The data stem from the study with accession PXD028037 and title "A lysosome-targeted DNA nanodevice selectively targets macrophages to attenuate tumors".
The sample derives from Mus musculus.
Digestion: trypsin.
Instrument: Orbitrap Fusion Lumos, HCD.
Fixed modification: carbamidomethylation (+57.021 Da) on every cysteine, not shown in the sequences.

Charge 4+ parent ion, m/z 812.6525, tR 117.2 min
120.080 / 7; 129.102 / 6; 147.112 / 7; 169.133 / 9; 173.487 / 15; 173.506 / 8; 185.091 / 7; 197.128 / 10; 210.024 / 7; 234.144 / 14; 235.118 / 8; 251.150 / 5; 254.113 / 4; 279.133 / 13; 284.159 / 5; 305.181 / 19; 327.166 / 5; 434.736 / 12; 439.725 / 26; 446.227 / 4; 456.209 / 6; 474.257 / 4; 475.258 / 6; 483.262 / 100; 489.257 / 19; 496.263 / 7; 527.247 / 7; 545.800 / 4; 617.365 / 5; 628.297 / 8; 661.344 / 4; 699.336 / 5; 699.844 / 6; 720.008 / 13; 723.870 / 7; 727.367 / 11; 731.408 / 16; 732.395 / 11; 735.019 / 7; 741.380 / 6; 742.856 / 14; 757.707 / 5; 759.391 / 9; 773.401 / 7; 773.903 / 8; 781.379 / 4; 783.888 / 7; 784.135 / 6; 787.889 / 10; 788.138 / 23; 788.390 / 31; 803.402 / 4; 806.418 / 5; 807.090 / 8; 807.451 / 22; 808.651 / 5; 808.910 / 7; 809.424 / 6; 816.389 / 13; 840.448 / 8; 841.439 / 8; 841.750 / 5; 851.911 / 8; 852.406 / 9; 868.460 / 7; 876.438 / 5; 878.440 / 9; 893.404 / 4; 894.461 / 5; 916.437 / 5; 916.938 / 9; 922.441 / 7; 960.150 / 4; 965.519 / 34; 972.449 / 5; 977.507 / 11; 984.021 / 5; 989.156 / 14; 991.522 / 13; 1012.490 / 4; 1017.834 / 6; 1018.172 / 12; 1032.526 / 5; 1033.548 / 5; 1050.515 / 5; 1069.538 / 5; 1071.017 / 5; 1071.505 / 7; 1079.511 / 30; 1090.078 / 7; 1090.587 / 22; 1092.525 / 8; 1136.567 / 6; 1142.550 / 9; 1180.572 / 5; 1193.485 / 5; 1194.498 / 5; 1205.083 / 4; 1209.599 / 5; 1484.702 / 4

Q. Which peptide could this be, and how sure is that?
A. VPSSIQDLHLPTQEAFSSTEDPHNQAIASK (0.99)

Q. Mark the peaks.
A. 147.11: y1 | 234.14: y2 | 305.18: y3 | 617.37: y6 | 731.41: y7 | 868.46: y8 | 434.74: y8^2+ | 965.52: y9 | 483.26: y9^2+ | 1209.60: y11 | 699.34: y13^2+ | 1484.70: y14 | 742.86: y14^2+ | 816.39: y15^2+ | 851.91: y16^2+ | 916.44: y17^2+ | 1079.51: y20^2+ | 720.01: y20^3+ | 757.71: y21^3+ | 803.40: y22^3+ | 1017.83: y28^3+ | 787.89: y29^4+ | 197.13: b2 | 284.16: b3 | 727.37: b7 | 840.45: b8 | 977.51: b9 | 489.26: b9^2+ | 1090.59: b10 | 545.80: b10^2+ | 773.40: b14^2+ | 808.91: b15^2+ | 129.10: y1-H2O | 474.26: y9-H2O^2+ | 169.13: a2 | 185.09: internal-PS | 235.12: internal-PH | 251.15: internal-LH | 327.17: internal-PTQ | 456.21: internal-PTQE | 527.25: internal-PTQEA | 628.30: internal-PSSIQD | 661.34: internal-PHNQAI | 120.08: immonium F | 699.84: y13^2+ M+1 | 773.90: b14^2+ M+1 | 788.14: y29^4+ M+1 | 788.39: y29^4+ M+2 | 852.41: y16^2+ M+1 | 916.94: y17^2+ M+1 | 1018.17: y28^3+ M+1